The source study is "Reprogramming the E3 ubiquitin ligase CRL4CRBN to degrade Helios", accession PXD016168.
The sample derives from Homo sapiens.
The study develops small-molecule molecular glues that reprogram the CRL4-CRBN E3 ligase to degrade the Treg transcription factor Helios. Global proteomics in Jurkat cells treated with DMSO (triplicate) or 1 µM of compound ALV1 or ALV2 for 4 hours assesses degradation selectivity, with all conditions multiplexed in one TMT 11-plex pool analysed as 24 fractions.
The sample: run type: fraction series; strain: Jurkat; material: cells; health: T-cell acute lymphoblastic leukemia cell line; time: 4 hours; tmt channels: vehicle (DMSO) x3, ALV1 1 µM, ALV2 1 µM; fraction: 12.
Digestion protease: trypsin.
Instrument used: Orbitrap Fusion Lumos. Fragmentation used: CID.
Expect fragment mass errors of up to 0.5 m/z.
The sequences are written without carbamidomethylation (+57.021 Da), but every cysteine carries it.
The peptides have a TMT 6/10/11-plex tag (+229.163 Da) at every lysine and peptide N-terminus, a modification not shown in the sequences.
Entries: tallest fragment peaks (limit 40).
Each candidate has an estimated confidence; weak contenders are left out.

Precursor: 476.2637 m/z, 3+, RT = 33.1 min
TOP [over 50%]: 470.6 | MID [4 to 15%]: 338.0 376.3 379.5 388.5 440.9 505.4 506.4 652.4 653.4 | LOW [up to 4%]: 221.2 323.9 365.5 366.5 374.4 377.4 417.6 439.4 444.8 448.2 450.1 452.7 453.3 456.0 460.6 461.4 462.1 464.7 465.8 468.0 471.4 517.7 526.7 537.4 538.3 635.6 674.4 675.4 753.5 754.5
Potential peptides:
- SYGHTFEK (highly likely, 90%)
Mods: only the fixed ones
Chemical formula: C60[13C]8H101N13[15N]2O18
Monoisotopic mass: 1425.7658 Da
Mass error: +2.4 ppm
Intensity explained: 65%
Bonds covered: 5 of 7
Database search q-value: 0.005
Source protein: Brefeldin A-inhibited guanine nucleotide-exchange protein 2 (ARFGEF2, Q9Y6D5)
Location: 1361-1368
Organism: Homo sapiens
Marked peaks: y1+ (376.3), y2+ (505.4), y3+ (652.4), y4+ (753.5), b3+ (537.4), b4+ (674.4), b4++ (338.0), b5++ (388.5), precursor-H2O+++ (470.6)